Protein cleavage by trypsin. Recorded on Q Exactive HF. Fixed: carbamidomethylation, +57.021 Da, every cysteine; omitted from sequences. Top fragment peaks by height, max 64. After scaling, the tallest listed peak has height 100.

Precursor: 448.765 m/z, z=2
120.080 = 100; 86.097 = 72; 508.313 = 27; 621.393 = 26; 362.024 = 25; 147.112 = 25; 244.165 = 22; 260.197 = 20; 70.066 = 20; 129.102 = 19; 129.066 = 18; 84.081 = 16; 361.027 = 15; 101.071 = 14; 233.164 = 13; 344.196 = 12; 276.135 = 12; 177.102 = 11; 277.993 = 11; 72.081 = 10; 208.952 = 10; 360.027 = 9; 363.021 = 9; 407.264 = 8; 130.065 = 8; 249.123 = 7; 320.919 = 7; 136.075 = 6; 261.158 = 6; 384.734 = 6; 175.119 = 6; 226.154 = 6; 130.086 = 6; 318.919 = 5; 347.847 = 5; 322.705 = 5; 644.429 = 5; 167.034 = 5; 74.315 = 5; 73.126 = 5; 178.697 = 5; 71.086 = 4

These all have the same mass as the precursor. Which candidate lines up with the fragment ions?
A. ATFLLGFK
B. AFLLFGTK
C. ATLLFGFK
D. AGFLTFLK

D

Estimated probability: 0.99
What each peak is: 84.08 [immonium K-NH3], 86.10 [immonium L/I], 101.07 [a2], 120.08 [immonium F], 129.07 [b2], 129.10 [y1-H2O], 130.09 [y1-NH3], 147.11 [y1], 233.16 [int FL-CO], 249.12 [int TF], 260.20 [y2], 261.16 [int FL], 276.14 [b3], 384.73 [y6^2], 407.26 [y3], 508.31 [y4], 621.39 [y5]